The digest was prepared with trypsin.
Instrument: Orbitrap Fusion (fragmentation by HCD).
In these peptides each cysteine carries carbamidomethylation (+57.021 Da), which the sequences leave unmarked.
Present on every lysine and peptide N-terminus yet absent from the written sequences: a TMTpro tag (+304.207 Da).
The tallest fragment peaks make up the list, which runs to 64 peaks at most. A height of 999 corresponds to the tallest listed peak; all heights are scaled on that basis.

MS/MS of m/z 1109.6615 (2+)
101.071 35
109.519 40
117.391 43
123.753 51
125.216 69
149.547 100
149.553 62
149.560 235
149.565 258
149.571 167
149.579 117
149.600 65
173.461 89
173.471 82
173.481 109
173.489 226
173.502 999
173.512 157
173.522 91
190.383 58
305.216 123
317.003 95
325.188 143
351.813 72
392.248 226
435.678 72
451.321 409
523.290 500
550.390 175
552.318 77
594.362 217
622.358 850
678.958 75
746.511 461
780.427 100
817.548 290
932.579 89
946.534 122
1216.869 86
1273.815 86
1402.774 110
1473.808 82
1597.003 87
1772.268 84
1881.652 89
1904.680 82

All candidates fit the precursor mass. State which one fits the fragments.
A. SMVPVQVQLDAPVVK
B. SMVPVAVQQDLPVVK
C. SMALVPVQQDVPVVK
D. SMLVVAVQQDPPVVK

Answer: A (SMVPVQVQLDAPVVK). Counting the matched b and y ions gives 9 for A, 6 for B, 5 for C and 5 for D.

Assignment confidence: 99%
Labelled peaks:
y1	451.321
y2	550.390
y4	746.511
y5	817.548
y6	932.579
b1	392.248
b2	523.290
b3	622.358
b6	946.534
a3	594.362
int(PVQ)	325.188
int(PVQVQ)	552.318
imm. Q	101.071
tag ion	305.216